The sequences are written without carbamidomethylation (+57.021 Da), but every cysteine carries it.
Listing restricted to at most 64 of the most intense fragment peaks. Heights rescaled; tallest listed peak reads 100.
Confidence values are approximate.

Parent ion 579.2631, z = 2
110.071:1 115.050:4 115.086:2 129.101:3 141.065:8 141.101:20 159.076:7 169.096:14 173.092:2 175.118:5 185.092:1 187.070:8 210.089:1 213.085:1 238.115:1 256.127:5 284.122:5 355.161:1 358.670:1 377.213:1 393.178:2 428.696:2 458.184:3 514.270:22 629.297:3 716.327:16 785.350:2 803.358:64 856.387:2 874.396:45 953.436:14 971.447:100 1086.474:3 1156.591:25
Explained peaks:
  175.118 y1
  377.213 y3
  514.270 y4
  629.297 y5
  716.327 y6
  358.670 y6^2+
  803.358 y7
  874.396 y8
  971.447 y9
  1086.474 y10
  187.070 b2
  284.122 b3
  355.161 b4
  785.350 y7-H2O
  393.178 y7-H2O^2+
  856.387 y8-H2O
  428.696 y8-H2O^2+
  953.436 y9-H2O
  159.076 a2
  256.127 a3
  141.101 PA-CO internal
  169.096 PA internal
  185.092 DP-CO internal
  213.085 DP internal
  458.184 PASSD internal
  110.071 imm. H
Peptide matches:
1. ADPASSDHTTR, probability 99%
Chemical formula: C45H72N16O20
Theoretical neutral mass: 1156.5109 Da
Intensity explained: 88%
Backbone bonds with an ion: 9 of 10
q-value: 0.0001
Precursor neutral mass: 1156.512 Da

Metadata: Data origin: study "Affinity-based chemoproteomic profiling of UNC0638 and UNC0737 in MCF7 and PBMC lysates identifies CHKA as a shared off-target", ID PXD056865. Sample source (organism): Homo sapiens. Sample details: strain: peripheral blood mononuclear cells; material: whole cell lysate; extract: affinity pull-down on immobilised UNC0965 (biotinylated UNC0638). The peptides result from digestion with trypsin. Recorded on Q Exactive. The software merged each recognised isotope cluster into one peak at charge 1.